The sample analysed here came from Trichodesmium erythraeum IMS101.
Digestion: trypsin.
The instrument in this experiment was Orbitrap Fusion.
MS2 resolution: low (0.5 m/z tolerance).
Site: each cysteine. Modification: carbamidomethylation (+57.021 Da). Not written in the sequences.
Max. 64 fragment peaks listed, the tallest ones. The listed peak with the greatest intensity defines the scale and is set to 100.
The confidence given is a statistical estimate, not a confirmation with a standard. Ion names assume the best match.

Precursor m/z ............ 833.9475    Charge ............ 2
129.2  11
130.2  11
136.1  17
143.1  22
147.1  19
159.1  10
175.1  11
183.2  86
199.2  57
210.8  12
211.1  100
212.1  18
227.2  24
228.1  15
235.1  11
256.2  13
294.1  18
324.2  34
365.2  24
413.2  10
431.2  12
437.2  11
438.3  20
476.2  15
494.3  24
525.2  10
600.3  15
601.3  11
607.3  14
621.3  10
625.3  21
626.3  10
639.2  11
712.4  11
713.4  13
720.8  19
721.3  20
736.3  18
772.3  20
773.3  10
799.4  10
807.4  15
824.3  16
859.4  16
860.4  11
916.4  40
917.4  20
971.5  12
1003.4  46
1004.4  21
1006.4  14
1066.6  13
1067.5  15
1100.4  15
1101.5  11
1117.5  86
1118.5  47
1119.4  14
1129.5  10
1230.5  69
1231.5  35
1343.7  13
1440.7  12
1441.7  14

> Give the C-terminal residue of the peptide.
Lysine [K].

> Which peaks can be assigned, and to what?
y1 at 147.1; y2 at 294.1; y3 at 365.2; y4 at 494.3; y5 at 625.3; y6 at 772.3; y7 at 859.4; y8 at 916.4; y9 at 1003.4; y10 at 1117.5; y11 at 1230.5; y12 at 1343.7; y13 at 1440.7; y13²⁺ at 720.8; b2 at 227.2; b3 at 324.2; b4 at 437.2; y4-H2O at 476.2; y5-H2O at 607.3; y10-NH3 at 1100.4; a2 at 199.2; y5 13C at 626.3; y6 13C at 773.3; y7 13C at 860.4; y8 13C at 917.4; y9 13C at 1004.4; y10-NH3 13C at 1101.5; y10 13C at 1118.5; y11 13C at 1231.5

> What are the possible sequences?
IIPLINSGSFMEAFK
How sure: very strong, 99%

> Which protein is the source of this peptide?
Glucokinase (glk, Q117X6), residues 303 to 317.

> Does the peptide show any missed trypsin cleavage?
None.

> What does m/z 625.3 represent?
m/z: 625.3 | Ion: y5 | Description: the last 5 residues (MEAFK), charge 1+

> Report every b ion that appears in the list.
b2, b3 and b4.